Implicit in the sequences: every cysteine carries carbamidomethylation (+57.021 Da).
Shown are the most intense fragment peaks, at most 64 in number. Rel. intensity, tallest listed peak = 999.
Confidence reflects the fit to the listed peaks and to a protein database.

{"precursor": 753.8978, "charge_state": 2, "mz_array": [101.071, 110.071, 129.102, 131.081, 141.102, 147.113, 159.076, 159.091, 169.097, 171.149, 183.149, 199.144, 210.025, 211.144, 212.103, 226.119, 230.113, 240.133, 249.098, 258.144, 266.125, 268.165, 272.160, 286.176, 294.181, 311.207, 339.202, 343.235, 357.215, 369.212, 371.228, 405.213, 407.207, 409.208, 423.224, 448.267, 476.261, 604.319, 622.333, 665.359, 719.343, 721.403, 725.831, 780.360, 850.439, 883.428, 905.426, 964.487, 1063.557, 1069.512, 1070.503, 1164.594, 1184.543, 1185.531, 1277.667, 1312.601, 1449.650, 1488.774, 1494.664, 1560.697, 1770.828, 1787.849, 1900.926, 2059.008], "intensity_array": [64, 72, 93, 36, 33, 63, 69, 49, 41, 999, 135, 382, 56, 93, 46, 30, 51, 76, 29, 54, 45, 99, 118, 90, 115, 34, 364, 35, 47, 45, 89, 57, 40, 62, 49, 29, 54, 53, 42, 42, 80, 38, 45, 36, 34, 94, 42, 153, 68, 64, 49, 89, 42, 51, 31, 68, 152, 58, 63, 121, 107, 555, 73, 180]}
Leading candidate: QTLTVNEVYNLGR
Confidence: 90%
Theoretical neutral mass: 1505.7838 Da
Mass error: -1.8 ppm
Backbone bonds with an ion: 7 of 12
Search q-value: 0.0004
Measured neutral mass: 1505.781 Da
Residues the ladder does not order: Q1-T2, Y9-R13
Peaks accounted for: 622.333 y5 | 721.403 y6 | 850.439 y7 | 964.487 y8 | 1063.557 y9 | 1164.594 y10 | 1277.667 y11 | 230.113 b2 | 212.103 b2-H2O | 101.071 a1

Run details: Digested with trypsin. The spectra were recorded on Orbitrap Fusion. Processing: isotope clusters collapsed and converted to charge 1; other peaks left as measured.